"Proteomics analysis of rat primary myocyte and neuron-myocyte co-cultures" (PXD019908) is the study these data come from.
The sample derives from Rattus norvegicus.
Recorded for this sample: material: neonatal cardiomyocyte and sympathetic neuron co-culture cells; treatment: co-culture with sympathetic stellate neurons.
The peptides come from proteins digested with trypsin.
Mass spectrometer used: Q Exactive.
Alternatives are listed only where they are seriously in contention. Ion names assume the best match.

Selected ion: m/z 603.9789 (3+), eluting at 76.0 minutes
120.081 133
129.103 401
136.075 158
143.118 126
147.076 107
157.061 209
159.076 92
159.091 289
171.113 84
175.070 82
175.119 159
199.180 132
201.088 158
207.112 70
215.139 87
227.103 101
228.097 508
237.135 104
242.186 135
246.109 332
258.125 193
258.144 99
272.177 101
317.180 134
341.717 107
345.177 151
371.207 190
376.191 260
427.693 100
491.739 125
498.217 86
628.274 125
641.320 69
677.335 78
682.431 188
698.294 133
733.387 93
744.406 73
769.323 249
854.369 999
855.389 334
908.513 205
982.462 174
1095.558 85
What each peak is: AV-CO internal (143.118), a2 (147.076), b2-H2O (157.061), SA internal (159.076), imm. W (159.091), AV internal (171.113), b2 (175.070), y1 (175.119), PE internal (227.103), b3-H2O (228.097), LK internal (242.186), b3 (246.109), AW internal (258.125), SAV internal (258.144), a4 (317.180), b4 (345.177), LAW internal (371.207), y4 (376.191), y8(2+) (427.693), y9(2+) (491.739), y6 (628.274), y11(2+) (641.320), y13(2+) (733.387), y8 (854.369), y9 (982.462), y10 (1095.558)
Matches:
1. SSAVLAWLKPEHDGGSR: very strong
Modifications: none
Formula: C79H124N24O25
Theoretical neutral mass: 1808.9169 Da
Share of listed intensity explained: 64%
Backbone bonds with an ion: 10 of 16
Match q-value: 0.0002
Source protein: Titin (Ttn, A0A8I5ZUN3)
Species: Rattus norvegicus
Precursor neutral mass: 1808.915 Da